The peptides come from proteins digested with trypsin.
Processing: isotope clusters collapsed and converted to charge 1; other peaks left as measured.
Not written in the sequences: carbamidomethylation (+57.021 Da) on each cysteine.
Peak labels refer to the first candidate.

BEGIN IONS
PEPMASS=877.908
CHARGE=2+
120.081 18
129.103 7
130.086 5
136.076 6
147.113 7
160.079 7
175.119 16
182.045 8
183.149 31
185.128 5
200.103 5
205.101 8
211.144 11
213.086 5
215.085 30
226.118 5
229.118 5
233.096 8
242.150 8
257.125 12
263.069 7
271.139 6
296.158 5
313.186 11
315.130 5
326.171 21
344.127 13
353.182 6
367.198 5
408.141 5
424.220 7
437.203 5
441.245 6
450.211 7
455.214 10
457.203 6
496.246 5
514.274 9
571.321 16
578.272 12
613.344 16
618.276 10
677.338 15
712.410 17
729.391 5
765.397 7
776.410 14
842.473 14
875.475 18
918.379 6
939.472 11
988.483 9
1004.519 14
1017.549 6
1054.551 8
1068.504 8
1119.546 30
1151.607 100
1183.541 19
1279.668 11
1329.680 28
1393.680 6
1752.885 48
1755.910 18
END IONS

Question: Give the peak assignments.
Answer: y1 +R (175.12) | y3 +QM(ox) (450.21) | y4 +Q (578.27) | y5 +V (677.34) | y6 +V (776.41) | y7 +Y (939.47) | y8 +E (1068.50) | y9 +D (1183.54) | y11 +PI (1393.68) | b2 +MT (233.10) | y4-CH4SO (514.27) | y5-CH4SO (613.34) | y6-CH4SO (712.41) | y7-CH4SO (875.48) | y8-CH4SO (1004.52) | y9-CH4SO (1119.55) | y11-CH4SO (1329.68) | b2-H2O (215.09) | b3-H2O (344.13) | a2 (205.10) | int PID (326.17) | int DEY (408.14) | int EPID (455.21) | int PIDEY (618.28) | Imm-Y (136.08)

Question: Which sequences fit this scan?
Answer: MTEPIDEYVVQQM(ox)R
Probability correct: 99%
Could also be: n/a